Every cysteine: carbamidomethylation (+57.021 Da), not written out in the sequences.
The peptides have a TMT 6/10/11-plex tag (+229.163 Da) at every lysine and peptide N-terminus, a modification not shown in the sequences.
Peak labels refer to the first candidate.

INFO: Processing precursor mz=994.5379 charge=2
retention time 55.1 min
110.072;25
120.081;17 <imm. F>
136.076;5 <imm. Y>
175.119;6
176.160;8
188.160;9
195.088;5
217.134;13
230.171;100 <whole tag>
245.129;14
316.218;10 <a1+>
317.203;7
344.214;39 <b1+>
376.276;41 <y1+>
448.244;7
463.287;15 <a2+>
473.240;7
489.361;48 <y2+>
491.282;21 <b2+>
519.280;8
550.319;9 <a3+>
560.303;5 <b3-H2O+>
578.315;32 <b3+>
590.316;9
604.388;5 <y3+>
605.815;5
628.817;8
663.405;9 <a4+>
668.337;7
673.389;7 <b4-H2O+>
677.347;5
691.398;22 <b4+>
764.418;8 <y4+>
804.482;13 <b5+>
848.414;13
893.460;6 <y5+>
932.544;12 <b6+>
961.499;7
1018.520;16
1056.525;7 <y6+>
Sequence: NFSLLQYQ[+0.9840]CDLK, firm
Share of listed intensity explained: 71%
Cleavages seen: 11 of 11
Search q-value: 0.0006
From protein: Nebulin (Neb, A0A571BF58)
Position in protein: 6872-6883
Species: Mus musculus

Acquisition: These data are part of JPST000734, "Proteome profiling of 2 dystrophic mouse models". Origin (species): Mus musculus. Sample conditions: strain: C57BL/6 background; material: tibialis anterior muscle; health: mixed: healthy and Duchenne muscular dystrophy models; time: 16 weeks of age; multiplexed genotypes: wild type, mdx, mdx52 (3 mice each); fraction: IEF fraction 51. Protein cleavage by trypsin. Instrument: Q Exactive; fragmentation: HCD.